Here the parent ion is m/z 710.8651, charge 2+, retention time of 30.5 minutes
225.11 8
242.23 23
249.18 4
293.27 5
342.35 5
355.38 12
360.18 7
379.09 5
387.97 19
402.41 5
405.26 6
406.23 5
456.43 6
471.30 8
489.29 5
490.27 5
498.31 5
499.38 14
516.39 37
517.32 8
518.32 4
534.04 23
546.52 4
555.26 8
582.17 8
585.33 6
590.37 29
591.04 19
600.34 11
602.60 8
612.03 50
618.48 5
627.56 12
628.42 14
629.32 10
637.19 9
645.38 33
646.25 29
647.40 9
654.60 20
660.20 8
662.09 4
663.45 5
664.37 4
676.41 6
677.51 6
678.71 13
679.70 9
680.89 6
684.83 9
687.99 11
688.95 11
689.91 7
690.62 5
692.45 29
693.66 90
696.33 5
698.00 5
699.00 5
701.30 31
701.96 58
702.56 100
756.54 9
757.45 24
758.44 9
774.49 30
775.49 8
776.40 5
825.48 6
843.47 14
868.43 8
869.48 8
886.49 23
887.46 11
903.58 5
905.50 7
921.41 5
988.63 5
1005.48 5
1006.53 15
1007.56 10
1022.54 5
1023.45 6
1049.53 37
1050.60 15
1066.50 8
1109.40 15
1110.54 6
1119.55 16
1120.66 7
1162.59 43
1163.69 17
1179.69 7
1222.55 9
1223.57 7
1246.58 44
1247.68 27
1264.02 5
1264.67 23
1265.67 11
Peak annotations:
402.41 → y3
516.39 → y4
645.38 → y5
774.49 → y6
387.97 → y6++
903.58 → y7
1066.50 → y8
534.04 → y8++
1179.69 → y9
590.37 → y9++
654.60 → y10++
242.23 → b2
355.38 → b3
518.32 → b4
776.40 → b6
905.50 → b7
1246.58 → b10
498.31 → y4-H2O
499.38 → y4-NH3
628.42 → y5-NH3
757.45 → y6-NH3
886.49 → y7-NH3
1049.53 → y8-NH3
1162.59 → y9-NH3
225.11 → b2-NH3
490.27 → a4
701.96 → precursor-H2O++
517.32 → y4 isotope
775.49 → y6 isotope
1050.60 → y8-NH3 isotope
1163.69 → y9-NH3 isotope
1247.68 → b10 isotope
Best candidate: LQLYEEENARR
Conf.: high, 99%
PTMs: none; Bonds covered: 9 of 10; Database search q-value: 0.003

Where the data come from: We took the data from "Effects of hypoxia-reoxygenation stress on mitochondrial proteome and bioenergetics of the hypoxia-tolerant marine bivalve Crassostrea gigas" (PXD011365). The sample was taken from Magallana gigas. The enzyme used for digestion was trypsin. Note that fragmentation was by CID. The fragment scans are low resolution (about ±0.5 m/z).